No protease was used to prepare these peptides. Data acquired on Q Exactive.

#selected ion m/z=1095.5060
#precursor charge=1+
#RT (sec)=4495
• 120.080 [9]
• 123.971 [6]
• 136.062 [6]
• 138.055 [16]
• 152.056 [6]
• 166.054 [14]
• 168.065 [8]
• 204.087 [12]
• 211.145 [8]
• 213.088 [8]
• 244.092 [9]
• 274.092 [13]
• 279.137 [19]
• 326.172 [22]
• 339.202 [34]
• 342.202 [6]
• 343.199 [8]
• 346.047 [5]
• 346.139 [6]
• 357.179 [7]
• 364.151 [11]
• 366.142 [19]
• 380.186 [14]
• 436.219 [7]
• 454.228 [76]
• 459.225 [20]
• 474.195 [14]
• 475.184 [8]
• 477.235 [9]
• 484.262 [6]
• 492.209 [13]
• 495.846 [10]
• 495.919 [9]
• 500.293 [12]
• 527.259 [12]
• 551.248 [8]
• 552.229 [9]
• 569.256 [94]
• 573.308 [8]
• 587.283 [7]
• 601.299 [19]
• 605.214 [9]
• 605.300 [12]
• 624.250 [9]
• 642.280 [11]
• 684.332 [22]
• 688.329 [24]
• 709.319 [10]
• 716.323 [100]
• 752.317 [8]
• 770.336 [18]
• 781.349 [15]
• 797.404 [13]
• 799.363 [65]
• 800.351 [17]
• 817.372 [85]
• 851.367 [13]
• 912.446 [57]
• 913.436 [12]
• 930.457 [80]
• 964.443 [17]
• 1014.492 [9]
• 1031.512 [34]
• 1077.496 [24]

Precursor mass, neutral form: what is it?
1094.499 Da. Working: subtract the proton mass 1.00728 from the m/z, then multiply by 1.

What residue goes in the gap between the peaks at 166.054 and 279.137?
Gap: 113.083 | Match: leucine or isoleucine (L/I) | Residue mass: 113.084

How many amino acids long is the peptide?
Residues: 9.

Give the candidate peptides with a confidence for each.
DPLQDFTLM[+15.9949] - 99%

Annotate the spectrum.
166.05 is y1; 279.14 is y2; 380.19 is y3; 527.26 is y4; 642.28 is y5; 770.34 is y6; 213.09 is b2; 326.17 is b3; 454.23 is b4; 569.26 is b5; 716.32 is b6; 817.37 is b7; 930.46 is b8; 752.32 is y6-H2O; 436.22 is b4-H2O; 551.25 is b5-H2O; 552.23 is b5-NH3; 799.36 is b7-H2O; 800.35 is b7-NH3; 912.45 is b8-H2O; 913.44 is b8-NH3; 688.33 is a6; 1077.50 is parent-H2O; 211.15 is int PL; 244.09 is int QD; 339.20 is int PLQ; 346.14 is int DFT-H2O; 357.18 is int LQD; 364.15 is int DFT; 477.24 is int DFTL; 492.21 is int QDFT; 601.30 is int PLQDF; 120.08 is F immonium